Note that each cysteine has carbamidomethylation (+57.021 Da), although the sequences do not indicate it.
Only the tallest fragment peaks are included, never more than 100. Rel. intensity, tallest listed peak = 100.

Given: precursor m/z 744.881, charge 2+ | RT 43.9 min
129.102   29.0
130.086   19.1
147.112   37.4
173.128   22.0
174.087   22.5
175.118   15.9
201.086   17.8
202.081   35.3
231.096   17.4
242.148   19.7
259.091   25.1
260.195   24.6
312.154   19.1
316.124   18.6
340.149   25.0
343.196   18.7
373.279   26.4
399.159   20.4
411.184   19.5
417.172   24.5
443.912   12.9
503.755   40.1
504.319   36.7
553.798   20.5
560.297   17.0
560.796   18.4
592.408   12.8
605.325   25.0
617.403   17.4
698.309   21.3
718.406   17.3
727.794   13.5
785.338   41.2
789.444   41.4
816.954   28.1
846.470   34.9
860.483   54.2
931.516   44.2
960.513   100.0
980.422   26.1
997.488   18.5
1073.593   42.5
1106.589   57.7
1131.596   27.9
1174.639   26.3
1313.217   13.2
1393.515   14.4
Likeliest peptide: EEVAEAAALTESLR (confidence 99%)
Modified residues: none
Chemical formula: C62H105N17O25
Calculated monoisotopic mass: 1487.7468 Da
Bond coverage: 8 of 13
Protein match: NAD(P)H nitroreductase acg (MSMEI_5108, I7G751)
Protein positions: 160-173
Taxon: Mycolicibacterium smegmatis
Neutral mass: 1487.747 Da
Stretches of unproven order: A4-E5, T10-L13
Labelled peaks: 175.118 is y1 +R, 605.325 is y5, 718.406 is y6 +L, 789.444 is y7 +A, 860.483 is y8 +A, 931.516 is y9 +A, 1131.596 is y11 +AE, 259.091 is b2 +EE, 340.149 is b3-H2O, 411.184 is b4-H2O, 231.096 is a2

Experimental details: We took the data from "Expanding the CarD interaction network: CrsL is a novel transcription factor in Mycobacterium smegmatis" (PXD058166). Sampled organism(s): Mycolicibacterium smegmatis. Sample details: material: cells; genotype: CarD-FLAG; treatment: anhydrotetracycline induction; dose: 1 ng/mL anhydrotetracycline; time: stationary phase (24 h); medium: Middlebrook 7H9 with 0.2% glycerol and 0.05% Tween 80; extract: anti-FLAG immunoprecipitation eluate. Peptides were produced with trypsin as the protease. Spectra from Orbitrap Fusion Lumos, fragmentation method HCD.